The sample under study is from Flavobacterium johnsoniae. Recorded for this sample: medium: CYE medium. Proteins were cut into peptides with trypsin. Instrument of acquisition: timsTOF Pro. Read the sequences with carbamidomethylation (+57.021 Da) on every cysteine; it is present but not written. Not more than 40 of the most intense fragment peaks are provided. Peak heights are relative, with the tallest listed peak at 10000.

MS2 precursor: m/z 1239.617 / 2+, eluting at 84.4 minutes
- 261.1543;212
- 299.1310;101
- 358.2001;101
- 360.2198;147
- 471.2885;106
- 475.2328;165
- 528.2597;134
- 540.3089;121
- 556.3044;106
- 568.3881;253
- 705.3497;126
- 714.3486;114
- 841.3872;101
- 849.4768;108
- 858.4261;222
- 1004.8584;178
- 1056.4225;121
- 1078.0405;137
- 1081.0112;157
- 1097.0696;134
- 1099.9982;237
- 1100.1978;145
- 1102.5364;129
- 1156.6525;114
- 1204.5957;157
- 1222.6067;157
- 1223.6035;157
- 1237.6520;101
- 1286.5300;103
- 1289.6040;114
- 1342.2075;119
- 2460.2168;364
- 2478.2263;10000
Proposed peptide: WTQSVQQMIADGATLFTEIGPGK (low)
Matched peaks:
- 261.1543;212 = ?
- 299.1310;101 = ?
- 358.2001;101 = ?
- 360.2198;147 = ?
- 471.2885;106 = y(5)
- 475.2328;165 = ?
- 528.2597;134 = ?
- 540.3089;121 = ?
- 556.3044;106 = ?
- 568.3881;253 = ?
- 705.3497;126 = ?
- 714.3486;114 = ?
- 841.3872;101 = b(7)-NH3
- 849.4768;108 = ?
- 858.4261;222 = b(7)
- 1004.8584;178 = ?
- 1056.4225;121 = ?
- 1078.0405;137 = ?
- 1081.0112;157 = ?
- 1097.0696;134 = ?
- 1099.9982;237 = ?
- 1100.1978;145 = ?
- 1102.5364;129 = b(9)
- 1156.6525;114 = ?
- 1204.5957;157 = ?
- 1222.6067;157 = ?
- 1223.6035;157 = ?
- 1237.6520;101 = ?
- 1286.5300;103 = ?
- 1289.6040;114 = ?
- 1342.2075;119 = ?
- 2460.2168;364 = ?
- 2478.2263;10000 = precursor